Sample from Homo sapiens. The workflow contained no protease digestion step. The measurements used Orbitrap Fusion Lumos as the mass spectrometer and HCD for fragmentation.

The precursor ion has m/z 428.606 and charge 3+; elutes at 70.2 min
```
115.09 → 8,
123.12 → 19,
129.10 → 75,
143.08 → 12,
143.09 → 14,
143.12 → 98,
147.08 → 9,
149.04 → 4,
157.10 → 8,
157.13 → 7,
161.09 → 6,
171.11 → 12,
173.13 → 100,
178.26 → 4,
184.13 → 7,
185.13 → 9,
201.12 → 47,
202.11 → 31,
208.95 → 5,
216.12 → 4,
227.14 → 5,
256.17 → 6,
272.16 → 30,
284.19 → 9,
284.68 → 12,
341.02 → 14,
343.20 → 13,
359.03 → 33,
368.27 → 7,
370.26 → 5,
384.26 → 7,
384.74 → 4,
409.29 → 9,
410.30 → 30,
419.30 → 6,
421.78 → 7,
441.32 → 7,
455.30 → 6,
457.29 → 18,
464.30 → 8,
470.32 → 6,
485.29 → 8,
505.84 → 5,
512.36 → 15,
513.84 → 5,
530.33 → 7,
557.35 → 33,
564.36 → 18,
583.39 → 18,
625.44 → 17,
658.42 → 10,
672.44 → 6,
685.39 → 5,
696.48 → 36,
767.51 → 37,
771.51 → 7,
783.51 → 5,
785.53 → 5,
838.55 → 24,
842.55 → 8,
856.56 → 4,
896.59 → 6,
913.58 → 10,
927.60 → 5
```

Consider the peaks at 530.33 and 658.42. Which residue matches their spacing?
A residue mass of 128.09, that of lysine (K), matches the observed gap of 128.09.

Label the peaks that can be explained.
147.08: y2 +AG | 530.33: y6 | 658.42: y7 +K | 771.51: y8 +L | 842.55: y9 +A | 421.78: y9^2 | 913.58: y10 +A | 457.29: y10^2 | 513.84: y11^2 +L | 557.35: y12^2 +S | 171.11: b2 +GL | 143.12: a2 | 256.17: internal-LAA | 272.16: internal-SLA | 343.20: internal-SLAA | 384.26: internal-AALK | 441.32: internal-ALKK

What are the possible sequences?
{"GLSLAALKKALAAG": "99%"}

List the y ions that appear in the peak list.
y2, y6, y7, y8, y9, y10, y11 and y12.